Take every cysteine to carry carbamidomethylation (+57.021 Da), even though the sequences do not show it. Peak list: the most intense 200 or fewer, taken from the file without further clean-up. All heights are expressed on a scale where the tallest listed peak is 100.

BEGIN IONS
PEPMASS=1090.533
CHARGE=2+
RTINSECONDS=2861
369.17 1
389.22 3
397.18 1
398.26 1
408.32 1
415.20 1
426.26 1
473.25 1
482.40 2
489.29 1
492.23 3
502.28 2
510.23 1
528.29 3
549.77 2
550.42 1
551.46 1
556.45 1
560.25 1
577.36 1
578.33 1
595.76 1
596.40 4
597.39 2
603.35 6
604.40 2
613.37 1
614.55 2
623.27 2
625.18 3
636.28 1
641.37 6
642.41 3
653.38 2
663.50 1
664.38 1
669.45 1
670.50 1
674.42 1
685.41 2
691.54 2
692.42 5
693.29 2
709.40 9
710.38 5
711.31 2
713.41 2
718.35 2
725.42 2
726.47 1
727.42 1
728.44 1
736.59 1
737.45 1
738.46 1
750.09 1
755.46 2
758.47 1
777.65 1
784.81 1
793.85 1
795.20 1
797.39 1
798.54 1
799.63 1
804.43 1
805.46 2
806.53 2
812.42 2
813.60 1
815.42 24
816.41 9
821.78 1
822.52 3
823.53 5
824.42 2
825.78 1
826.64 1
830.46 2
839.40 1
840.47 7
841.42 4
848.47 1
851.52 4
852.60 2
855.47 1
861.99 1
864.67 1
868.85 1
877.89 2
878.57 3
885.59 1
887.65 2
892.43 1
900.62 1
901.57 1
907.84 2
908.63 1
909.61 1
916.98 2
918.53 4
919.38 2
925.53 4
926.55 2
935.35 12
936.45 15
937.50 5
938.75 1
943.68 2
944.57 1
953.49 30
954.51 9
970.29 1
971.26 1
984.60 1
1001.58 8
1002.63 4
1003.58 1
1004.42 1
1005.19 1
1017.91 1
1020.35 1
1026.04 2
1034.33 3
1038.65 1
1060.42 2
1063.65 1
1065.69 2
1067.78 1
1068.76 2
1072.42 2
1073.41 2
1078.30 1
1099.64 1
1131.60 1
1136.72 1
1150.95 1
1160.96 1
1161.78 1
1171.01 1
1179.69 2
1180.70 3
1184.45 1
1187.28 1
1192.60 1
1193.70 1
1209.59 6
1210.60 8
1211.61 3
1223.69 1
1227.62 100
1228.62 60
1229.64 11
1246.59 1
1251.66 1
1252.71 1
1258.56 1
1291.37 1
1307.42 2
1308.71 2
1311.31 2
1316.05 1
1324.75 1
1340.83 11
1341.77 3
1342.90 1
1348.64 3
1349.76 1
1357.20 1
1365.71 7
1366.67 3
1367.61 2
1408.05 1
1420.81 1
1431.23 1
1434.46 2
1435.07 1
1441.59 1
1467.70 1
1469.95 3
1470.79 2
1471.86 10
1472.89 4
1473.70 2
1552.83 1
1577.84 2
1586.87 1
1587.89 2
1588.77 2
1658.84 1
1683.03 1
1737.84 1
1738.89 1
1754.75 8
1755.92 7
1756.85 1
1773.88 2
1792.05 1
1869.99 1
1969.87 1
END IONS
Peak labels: 389.22 (y3), 603.35 (y5), 604.40 (y5 13C), 692.42 (b7-17), 693.29 (b7-17 13C), 709.40 (b7), 710.38 (b7 13C), 812.42 (a8), 815.42 (y7), 816.41 (y7 13C), 822.52 (b8-18), 823.53 (b8-17), 824.42 (b8-17 13C), 840.47 (b8), 841.42 (b8 13C), 925.53 (a9), 935.35 (y17^2 or b9-18), 936.45 (b9-17), 937.50 (b9-17 13C), 953.49 (b9), 954.51 (b9 13C), 1001.58 (y9), 1002.63 (y9 13C), 1179.69 (b11), 1209.59 (y11-18), 1210.60 (y11-17), 1211.61 (y11-17 13C), 1227.62 (y11), 1228.62 (y11 13C), 1340.83 (y12), 1341.77 (y12 13C), 1348.64 (b13-17), 1349.76 (b13-17 13C), 1365.71 (b13), 1366.67 (b13 13C), 1471.86 (y13), 1472.89 (y13 13C), 1754.75 (y16), 1755.92 (y16 13C)
Match: LPTNPADMIPEGEPDTLNQK - confident
PTMs: none
Molecular formula: C93H150N24O34S
Explained intensity: 63%
Backbone bonds with an ion: 8 of 19
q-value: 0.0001
Source protein: Methyltransferase (Tb11.02.2710, Q385R2)
Protein positions: 173-192
Protein's organism: Trypanosoma brucei
Observed mass: 2179.051 Da
Residues whose order the peaks leave open: L1-N4, P5-D7, P10-E11, G12-E13, P14-D15, T16-L17, N18-K20

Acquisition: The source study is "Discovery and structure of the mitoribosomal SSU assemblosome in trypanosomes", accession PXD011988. Sample from Trypanosoma brucei brucei TREU927. The sample: strain: TREU927; material: affinity-purified mitoribosomal small subunit assembly intermediate. Cleaved with trypsin. The instrument was LTQ Orbitrap Elite. Expect fragment mass errors of up to 0.5 m/z.